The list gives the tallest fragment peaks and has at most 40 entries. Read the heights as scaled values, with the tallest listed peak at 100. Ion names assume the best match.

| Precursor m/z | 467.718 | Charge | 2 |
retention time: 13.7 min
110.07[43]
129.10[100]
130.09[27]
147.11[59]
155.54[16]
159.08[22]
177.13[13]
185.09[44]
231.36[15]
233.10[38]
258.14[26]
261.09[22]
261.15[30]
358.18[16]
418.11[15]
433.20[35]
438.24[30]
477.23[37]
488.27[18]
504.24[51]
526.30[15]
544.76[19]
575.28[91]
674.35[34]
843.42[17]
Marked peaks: 129.10 -> y1-H2O | 130.09 -> y1-NH3 | 147.11 -> y1 | 233.10 -> a2 | 261.09 -> b2 | 261.15 -> y2 | 358.18 -> y3-H2O | 433.20 -> y4 | 504.24 -> y5 | 575.28 -> y6 | 674.35 -> y7
Rank 1: EMVAAGDNK (confident, 99%)
Calculated mass: 933.4226 Da
Matched intensity: 60%
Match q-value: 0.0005
Neutral mass: 933.421 Da
Order taken from the database: E1-M2, G6-D7

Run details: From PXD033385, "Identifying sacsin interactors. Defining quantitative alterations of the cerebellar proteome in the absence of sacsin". Organisms in this study: Homo sapiens and Mus musculus. Sample conditions: strain: C57BL/6; material: cerebellum; genotype: wild type; extract: whole tissue lysate (8 M urea); method: Orbitrap Exploris 480. Enzyme used for proteolysis: trypsin. Which fragmentation method? HCD.